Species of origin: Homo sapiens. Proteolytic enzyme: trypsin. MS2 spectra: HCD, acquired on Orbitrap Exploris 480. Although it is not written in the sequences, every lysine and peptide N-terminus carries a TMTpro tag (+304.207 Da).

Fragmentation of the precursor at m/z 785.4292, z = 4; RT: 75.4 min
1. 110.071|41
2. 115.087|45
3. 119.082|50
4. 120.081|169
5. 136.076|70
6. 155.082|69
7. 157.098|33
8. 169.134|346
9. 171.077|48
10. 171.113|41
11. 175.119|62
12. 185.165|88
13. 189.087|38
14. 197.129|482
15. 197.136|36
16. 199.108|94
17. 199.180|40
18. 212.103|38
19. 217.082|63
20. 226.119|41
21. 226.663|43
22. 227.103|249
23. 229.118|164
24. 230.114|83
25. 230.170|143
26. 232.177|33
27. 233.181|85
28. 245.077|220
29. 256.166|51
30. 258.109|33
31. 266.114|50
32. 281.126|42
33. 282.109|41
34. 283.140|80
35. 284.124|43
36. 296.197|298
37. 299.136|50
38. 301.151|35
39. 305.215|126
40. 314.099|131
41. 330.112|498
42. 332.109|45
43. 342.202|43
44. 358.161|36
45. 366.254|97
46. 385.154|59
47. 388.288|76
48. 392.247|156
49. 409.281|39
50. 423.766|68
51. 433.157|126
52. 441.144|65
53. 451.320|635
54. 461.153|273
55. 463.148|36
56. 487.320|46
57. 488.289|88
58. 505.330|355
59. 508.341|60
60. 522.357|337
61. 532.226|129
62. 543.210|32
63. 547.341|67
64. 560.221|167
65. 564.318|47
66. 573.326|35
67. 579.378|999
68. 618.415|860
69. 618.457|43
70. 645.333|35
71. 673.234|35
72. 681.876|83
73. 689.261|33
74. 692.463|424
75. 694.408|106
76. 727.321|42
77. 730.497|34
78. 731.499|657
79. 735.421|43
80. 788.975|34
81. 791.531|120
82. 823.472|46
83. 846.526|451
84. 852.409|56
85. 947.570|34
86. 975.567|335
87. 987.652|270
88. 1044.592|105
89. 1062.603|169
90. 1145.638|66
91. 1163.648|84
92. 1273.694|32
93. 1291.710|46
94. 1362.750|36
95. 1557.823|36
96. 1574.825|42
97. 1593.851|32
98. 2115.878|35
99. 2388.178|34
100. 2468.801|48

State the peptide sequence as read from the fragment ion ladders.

The precursor, m/z 785.4292 with charge state 4+, has neutral mass 3137.688 Da.

Start at 19.018 (water plus a proton) and follow the y series from the C-terminus:
y1 451.320: +432.302 = K(+304.21)
y2 522.357: +71.037 = A
y3 579.378: +57.021 = G
y4 692.463: +113.085 = L/I
y5 791.531: +99.068 = V
y7 987.652: +196.121 = maybe P + V; order not shown
Gap from the last y ion to MH+: 2151.04 = a gap, not read here

Start at 1.007 (a proton) and follow the b series from the N-terminus:
b1 392.247: +391.240 = S with the terminal +304.21
b2 505.330: +113.083 = L/I
b3 618.415: +113.085 = L/I
b4 731.499: +113.084 = L/I
b5 846.526: +115.027 = D
b6 975.567: +129.041 = E
b7 1062.603: +87.036 = S
b8 1163.648: +101.045 = T
b9 1291.710: +128.062 = Q
b10 1362.750: +71.040 = A

Across the two ladders, b 1362.750 to the complement of y 987.652: 789.30 = a gap, not read here

That gives SLLLDESTQA<gap 789.30><gap 196.121>VLGAK; these steps do not settle the rest. L = Leu or Ile.

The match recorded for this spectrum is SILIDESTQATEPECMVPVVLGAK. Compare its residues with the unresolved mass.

- TEPECMV: calculated 789.304, observed 789.30
- PV: calculated 196.121, observed 196.121
Peptide mass: 3137.685 Da (calculated).

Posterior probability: 0.99
Assignments: internal VP-CO at 169.134; internal ST-H2O at 171.077; internal LG at 171.113; internal ST at 189.087; internal VP at 197.129; internal EP-CO at 199.108; internal TQ-H2O at 212.103; internal ES at 217.082; internal EP at 227.103; internal ID at 229.118; internal TQ at 230.114; internal DE at 245.077; internal TQA-H2O at 283.140; internal VPV at 296.197; internal TQA at 301.151; intact tag at 305.215; internal DES-H2O at 314.099; internal PEC at 330.112; internal DES at 332.109; internal LID at 342.202; internal IDE at 358.161; b1 at 392.247; internal PVVL at 409.281; internal DEST at 433.157; y1 at 451.320; internal PECM at 461.153; b2-H2O at 487.320; b2 at 505.330; y2 at 522.357; internal PECMV at 560.221; y3 at 579.378; b3 at 618.415; y4 at 692.463; b4 at 731.499; y5 at 791.531; b5 at 846.526; a6 at 947.570; b6 at 975.567; y7 at 987.652; b7-H2O at 1044.592; b7 at 1062.603; b8-H2O at 1145.638; b8 at 1163.648; b9-H2O at 1273.694; b9 at 1291.710; b10 at 1362.750; b12-H2O at 1574.825